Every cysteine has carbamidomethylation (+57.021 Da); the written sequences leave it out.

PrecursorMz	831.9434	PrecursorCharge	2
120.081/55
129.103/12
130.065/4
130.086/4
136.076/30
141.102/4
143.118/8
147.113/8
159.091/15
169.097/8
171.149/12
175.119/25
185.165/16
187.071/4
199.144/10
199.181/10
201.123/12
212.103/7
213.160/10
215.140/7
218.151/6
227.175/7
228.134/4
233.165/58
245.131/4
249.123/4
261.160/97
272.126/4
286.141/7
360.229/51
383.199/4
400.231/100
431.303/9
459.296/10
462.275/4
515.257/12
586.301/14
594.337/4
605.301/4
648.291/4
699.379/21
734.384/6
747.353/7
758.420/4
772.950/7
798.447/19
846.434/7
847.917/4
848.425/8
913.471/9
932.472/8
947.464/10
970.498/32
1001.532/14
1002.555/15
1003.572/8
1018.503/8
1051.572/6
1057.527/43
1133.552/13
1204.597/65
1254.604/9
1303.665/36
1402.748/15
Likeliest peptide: FIVVFSGDVLADPQR
Posterior probability: 99%
Close rivals: none in contention
Modifications: none | Chemical formula: C77H119N19O22 | Precursor mass error: -3.3 ppm | Matched intensity: 69% | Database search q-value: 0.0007 | Residues whose order the peaks leave open: P13-Q14
Assigned peaks: immonium F 120.08, internal VV-CO 171.15, y1+ 175.12, internal IV-CO 185.17, internal AD 187.07, internal VV 199.14, internal IV 213.16, a2+ 233.17, b2+ 261.16, internal GDV 272.13, b3+ 360.23, y3-NH3+ 383.20, y3+ 400.23, a4+ 431.30, b4+ 459.30, y4+ 515.26, y5+ 586.30, y6+ 699.38, y14++ 758.42, y7+ 798.45, y8+ 913.47, y9+ 970.50, y10+ 1057.53, y11+ 1204.60, y12+ 1303.67

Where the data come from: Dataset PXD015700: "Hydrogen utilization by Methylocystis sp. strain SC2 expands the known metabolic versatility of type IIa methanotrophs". Taxonomy: Methylocystis hydrogenophila. Conditions of this sample: strain: SC2; material: cells. Protein digestion was performed with trypsin. Which instrument? Q Exactive.